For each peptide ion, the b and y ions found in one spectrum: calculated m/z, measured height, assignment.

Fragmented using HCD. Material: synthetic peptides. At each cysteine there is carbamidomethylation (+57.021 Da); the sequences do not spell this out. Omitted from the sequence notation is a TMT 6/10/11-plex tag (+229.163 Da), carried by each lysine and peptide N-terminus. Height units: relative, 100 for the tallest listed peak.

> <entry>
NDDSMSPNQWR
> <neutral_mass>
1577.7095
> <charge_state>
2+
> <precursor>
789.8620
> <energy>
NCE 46
#Ion m/z	RA	Ion
574.27	100	b3+
661.30	64	b4+
175.12	63	y1+
459.24	34	b2+
792.34	24	b5+
344.21	22	b1+
1005.46	17	y8+
361.20	16	y2+
879.37	15	b6+
700.35	13	y5+
489.26	5	y3+
787.38	4	y6+
1120.48	4	y9+
918.43	3	y7+
603.30	2	y4+
1090.47	2	b8+

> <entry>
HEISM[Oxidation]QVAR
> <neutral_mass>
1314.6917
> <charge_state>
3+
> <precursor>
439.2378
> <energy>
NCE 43
#Ion m/z	RA	Ion
367.23	100	b1+
496.27	76	b2+
175.12	39	y1+
473.28	22	y4+
246.16	20	y2+
248.64	19	b2++
345.22	17	y3+
184.12	13	b1++
609.36	7	b3+
348.70	4	b4++
696.39	4	b4+
305.18	3	b3++
707.35	2	y6+
620.32	1	y5+

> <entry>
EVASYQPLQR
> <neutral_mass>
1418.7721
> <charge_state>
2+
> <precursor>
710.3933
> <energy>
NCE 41
#Ion m/z	RA	Ion
359.21	100	b1+
616.35	89	b4+
907.47	71	b6+
175.12	70	y1+
779.41	48	b5+
529.32	47	b3+
1061.57	46	y9+
458.28	45	b2+
513.31	42	y4+
962.51	40	y8+
891.47	23	y7+
804.44	13	y6+
303.18	10	y2+
641.37	8	y5+
1117.61	4	b8+
321.19	3	y5++
416.26	2	y3+
1004.53	2	b7+

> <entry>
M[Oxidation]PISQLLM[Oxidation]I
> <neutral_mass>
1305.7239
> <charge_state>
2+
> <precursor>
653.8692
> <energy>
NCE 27
#Ion m/z	RA	Ion
279.14	100	y2+
1028.60	82	b7+
915.52	75	b6+
802.43	55	b5+
392.22	24	y3+
587.34	20	b3+
377.21	9	b1+
674.37	8	b4+
505.31	4	y4+
1175.64	2	b8+
720.40	1	y6+

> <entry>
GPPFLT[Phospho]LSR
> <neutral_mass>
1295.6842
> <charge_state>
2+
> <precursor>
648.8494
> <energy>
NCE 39
#Ion m/z	RA	Ion
287.19	100	b1+
175.12	86	y1+
628.37	81	b4+
384.24	30	b2+
375.24	29	y3+
741.45	24	b5+
262.15	21	y2+
481.30	3	b3+

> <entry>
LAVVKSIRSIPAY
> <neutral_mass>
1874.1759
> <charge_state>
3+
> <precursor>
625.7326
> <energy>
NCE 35
#Ion m/z	RA	Ion
350.17	100	y3+
766.97	52	y12++
343.25	41	b1+
414.29	26	b2+
485.35	26	b5++
763.51	26	b10++
528.86	23	b6++
585.40	23	b7++
513.36	20	b3+
182.08	18	y1+
731.45	16	y11++
681.92	15	y10++
706.97	15	b9++
253.12	13	y2+
612.43	10	b4+
847.56	10	b12++
632.38	8	y9++
663.46	8	b8++
906.50	8	y8+
812.04	7	b11++
1263.76	7	y9+

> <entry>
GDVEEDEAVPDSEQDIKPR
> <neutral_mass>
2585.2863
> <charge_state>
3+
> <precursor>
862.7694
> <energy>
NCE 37
#Ion m/z	RA	Ion
874.40	100	b6+
1074.48	95	b8+
1413.75	93	y10+
707.38	92	y10++
1003.44	85	b7+
601.34	66	y8++
630.33	57	b4+
371.76	50	y4++
402.22	38	b2+
759.37	35	b5+
501.29	34	b3+
742.51	34	y4+
1173.55	34	b9+
1201.67	28	y8+
272.17	20	y2+
493.30	13	y6++
985.60	11	y6+
1316.70	10	y9+
175.12	9	y1+
756.91	9	y11++
629.43	8	y3+
1114.64	7	y7+
1385.63	6	b11+
287.19	5	b1+
857.54	5	y5+
1512.82	5	y11+
429.27	4	y5++
792.43	4	y12++
1206.59	4	b18++
315.22	3	y3++
557.82	3	y7++
658.85	3	y9++
856.95	3	y13++
978.99	2	y15++
1158.07	2	b17++
1583.86	2	y12+
914.47	1	y14++
1093.04	1	y17++
1844.79	1	b15+

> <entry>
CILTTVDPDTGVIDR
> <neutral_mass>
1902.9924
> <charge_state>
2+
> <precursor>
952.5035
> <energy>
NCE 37
#Ion m/z	RA	Ion
872.45	100	y8+
660.37	52	y6+
390.20	38	b1+
1032.56	36	b7+
175.12	32	y1+
503.28	26	b2+
616.37	25	b3+
717.42	15	b4+
818.46	10	b5+
917.53	6	b6+
1288.64	6	y12+
1401.72	5	y13+
559.32	4	y5+
1244.64	4	b9+
290.15	3	y2+
502.30	3	y4+
987.47	3	y9+
1187.59	3	y11+
1402.71	3	b11+
403.23	2	y3+
1086.54	2	y10+
1514.81	2	y14+
775.39	1	y7+

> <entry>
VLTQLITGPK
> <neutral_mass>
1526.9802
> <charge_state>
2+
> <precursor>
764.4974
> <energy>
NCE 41
#Ion m/z	RA	Ion
329.24	100	b1+
631.40	81	y4+
671.43	78	b4+
530.35	74	y3+
784.51	63	b5+
473.33	61	y2+
442.32	55	b2+
543.37	39	b3+
744.48	32	y5+
897.60	25	b6+
376.28	21	y1+
857.57	16	y6+
998.64	10	b7+
1086.67	9	y8+
1199.76	8	y9+
985.62	6	y7+
1055.67	4	b8+

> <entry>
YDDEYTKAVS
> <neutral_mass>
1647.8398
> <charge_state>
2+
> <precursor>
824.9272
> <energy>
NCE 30
#Ion m/z	RA	Ion
772.41	100	b9++
722.87	69	b8++
623.29	53	b3+
393.23	38	b1+
508.26	37	b2+
687.35	37	b7++
1026.57	24	y7+
752.33	11	b4+
1141.59	11	y8+
734.46	10	y5+
915.39	9	b5+
633.41	8	y4+
897.52	8	y6+
1256.62	7	y9+
1016.44	4	b6+

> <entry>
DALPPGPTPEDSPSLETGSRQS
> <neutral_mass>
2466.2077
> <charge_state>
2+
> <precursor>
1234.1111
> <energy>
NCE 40
#Ion m/z	RA	Ion
416.23	100	b2+
345.20	58	b1+
529.32	47	b3+
1148.55	30	y11+
969.96	11	y19++
1061.52	11	y10+
635.31	10	y6+
1489.68	7	y14+
626.37	6	b4+
745.34	4	y14++
1263.58	4	y12+
534.26	3	y5+
764.35	3	y7+
921.43	3	y18++
1744.80	3	y17+
390.21	2	y3+
477.24	2	y4+
877.44	2	y8+
964.47	2	y9+
1841.85	2	y18+
1938.90	2	y19+
234.11	1	y2+
780.45	1	b6+
1392.62	1	y13+
1687.78	1	y16+

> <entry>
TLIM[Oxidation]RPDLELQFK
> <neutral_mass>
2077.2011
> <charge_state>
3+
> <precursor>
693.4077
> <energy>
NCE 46
#Ion m/z	RA	Ion
444.30	100	b2+
331.22	77	b1+
523.34	68	y2+
557.39	64	b3+
376.28	61	y1+
651.40	33	y3+
764.49	30	y4+
1006.61	18	y6+
1218.69	13	y8+
893.53	10	y5+
1702.94	7	b12+
687.90	4	y9++
704.42	4	b4+
1121.64	4	y7+
536.80	2	b7++

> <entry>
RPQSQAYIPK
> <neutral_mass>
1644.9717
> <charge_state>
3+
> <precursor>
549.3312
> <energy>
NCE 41
#Ion m/z	RA	Ion
473.33	100	y2+
449.26	30	b6++
530.79	29	b7++
376.28	25	y1+
413.74	22	b5++
1060.57	14	b7+
897.51	13	b6+
237.17	12	y2++
586.41	6	y3+
386.27	5	b1+
826.47	5	b5+
349.71	4	b4++
587.33	4	b8++
1173.66	4	b8+
483.32	2	b2+
698.41	2	b4+
749.48	2	y4+
820.51	2	y5+
306.19	1	b3++